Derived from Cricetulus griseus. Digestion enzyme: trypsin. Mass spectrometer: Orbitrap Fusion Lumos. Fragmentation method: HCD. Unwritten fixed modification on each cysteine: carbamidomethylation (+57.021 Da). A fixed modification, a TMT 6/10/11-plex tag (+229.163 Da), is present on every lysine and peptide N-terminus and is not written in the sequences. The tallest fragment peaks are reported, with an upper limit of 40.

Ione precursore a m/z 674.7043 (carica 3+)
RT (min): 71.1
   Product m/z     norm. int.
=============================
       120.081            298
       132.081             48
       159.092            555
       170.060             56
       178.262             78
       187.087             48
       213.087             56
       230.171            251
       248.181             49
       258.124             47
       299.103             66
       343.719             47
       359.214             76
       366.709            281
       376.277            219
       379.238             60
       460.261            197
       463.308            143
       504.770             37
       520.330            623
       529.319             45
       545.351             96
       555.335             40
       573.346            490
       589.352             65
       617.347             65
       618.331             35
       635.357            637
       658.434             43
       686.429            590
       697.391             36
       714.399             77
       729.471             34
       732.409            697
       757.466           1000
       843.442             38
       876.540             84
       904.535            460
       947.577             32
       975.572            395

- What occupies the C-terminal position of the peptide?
  Lysine, i.e. K.

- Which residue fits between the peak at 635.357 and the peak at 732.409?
  A difference of 97.052 is observed; it matches proline (P), residue mass 97.053.

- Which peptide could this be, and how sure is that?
  ETIIAFAWEPN[Deamidated]GSK
Certainty: 99%

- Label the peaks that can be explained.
  120.081 -> Imm-F, 159.092 -> Imm-W, 213.087 -> int PN[Deamidated], 230.171 -> cleaved tag, 258.124 -> int AW, 359.214 -> b1, 366.709 -> y5++, 376.277 -> y1, 460.261 -> b2, 463.308 -> y2, 520.330 -> y3, 545.351 -> a3, 555.335 -> b3-H2O, 573.346 -> b3, 617.347 -> y4-H2O, 618.331 -> y4-NH3, 635.357 -> y4, 658.434 -> a4, 686.429 -> b4, 714.399 -> y5-H2O, 729.471 -> a5, 732.409 -> y5, 757.466 -> b5, 843.442 -> y6-H2O, 876.540 -> a6, 904.535 -> b6, 947.577 -> a7, 975.572 -> b7